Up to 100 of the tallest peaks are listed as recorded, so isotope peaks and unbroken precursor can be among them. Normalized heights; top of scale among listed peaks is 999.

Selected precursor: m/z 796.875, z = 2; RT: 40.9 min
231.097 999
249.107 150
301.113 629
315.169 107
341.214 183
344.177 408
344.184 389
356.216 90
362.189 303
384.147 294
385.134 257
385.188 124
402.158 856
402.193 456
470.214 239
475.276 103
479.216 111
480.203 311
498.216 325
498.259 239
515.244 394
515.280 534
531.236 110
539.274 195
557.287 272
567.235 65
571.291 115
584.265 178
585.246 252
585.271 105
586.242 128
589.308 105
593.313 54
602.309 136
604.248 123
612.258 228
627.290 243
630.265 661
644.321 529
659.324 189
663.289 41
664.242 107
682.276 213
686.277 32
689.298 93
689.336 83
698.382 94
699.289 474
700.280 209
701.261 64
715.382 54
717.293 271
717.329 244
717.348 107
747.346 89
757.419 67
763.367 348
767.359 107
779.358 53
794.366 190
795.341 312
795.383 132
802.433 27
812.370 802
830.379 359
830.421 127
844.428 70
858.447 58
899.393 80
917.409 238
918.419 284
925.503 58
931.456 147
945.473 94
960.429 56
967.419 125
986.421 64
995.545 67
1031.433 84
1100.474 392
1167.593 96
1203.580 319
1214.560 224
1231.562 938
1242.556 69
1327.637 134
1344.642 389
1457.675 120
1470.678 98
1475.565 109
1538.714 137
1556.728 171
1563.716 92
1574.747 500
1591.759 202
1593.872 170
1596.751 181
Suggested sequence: NGETLDSISSNLLET (0.99)
Modifications: none
Explained intensity: 57%
Bonds covered: 11 of 14
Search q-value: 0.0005
Protein match: Laccase BP76 (A0A0S3AND7)
Location: 562-576
Order not fixed by the main ion series: N1-E3, E14-T15
Annotated peaks: y2 249.107, y3 362.189, y4 475.276, y5 589.308, y7 763.367, b3 301.113, b4 402.158, b5 515.244, b6 630.265, b7 717.293, b8 830.379, b9 917.409, b12 1231.562, b13 1344.642, y2-H2O 231.097, y3-H2O 344.184, y5-H2O 571.291, y6-NH3 659.324, y8-H2O 858.447, y9-H2O 945.473, b4-H2O 384.147, b4-NH3 385.134, b5-NH3 498.216, b6-H2O 612.258, b7-H2O 699.289, b7-NH3 700.280, b8-H2O 812.370, b9-H2O 899.393, b10-H2O 986.421, b11-H2O 1100.474, b12-NH3 1214.560, b13-NH3 1327.637, a7 689.298, int NLL 341.214, int ETL 344.177, int LLE 356.216, int ISSN 402.193

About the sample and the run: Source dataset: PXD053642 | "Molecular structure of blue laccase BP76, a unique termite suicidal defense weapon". The sample comes from Neocapritermes taracua. The enzyme used for digestion was trypsin. What were the spectra measured on? timsTOF SCP.